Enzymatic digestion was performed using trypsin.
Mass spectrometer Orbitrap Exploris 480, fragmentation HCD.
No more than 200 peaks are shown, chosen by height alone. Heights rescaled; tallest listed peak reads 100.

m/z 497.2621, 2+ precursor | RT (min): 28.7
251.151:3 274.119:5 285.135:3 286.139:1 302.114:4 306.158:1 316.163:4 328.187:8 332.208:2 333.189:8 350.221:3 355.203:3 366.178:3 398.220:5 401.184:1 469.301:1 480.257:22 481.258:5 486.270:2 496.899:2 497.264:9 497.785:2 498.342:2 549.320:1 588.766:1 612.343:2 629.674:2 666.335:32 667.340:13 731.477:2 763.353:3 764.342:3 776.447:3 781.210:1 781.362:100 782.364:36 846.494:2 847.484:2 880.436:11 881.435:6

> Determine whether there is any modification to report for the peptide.
None.

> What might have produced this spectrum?
LVDWFTGR (99%)

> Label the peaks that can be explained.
[(274.119, "DW-CO internal"), (302.114, "DW internal"), (316.163, "y(3)-NH3"), (328.187, "b(3)"), (333.189, "y(3)"), (401.184, "VDW internal"), (480.257, "y(4)"), (481.258, "y(4) M+1"), (497.264, "parent(2+)"), (666.335, "y(5)"), (667.340, "y(5) M+1"), (763.353, "y(6)-H2O"), (764.342, "y(6)-NH3"), (781.362, "y(6)"), (782.364, "y(6) M+1"), (880.436, "y(7)"), (881.435, "y(7) M+1")]

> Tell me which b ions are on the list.
b3.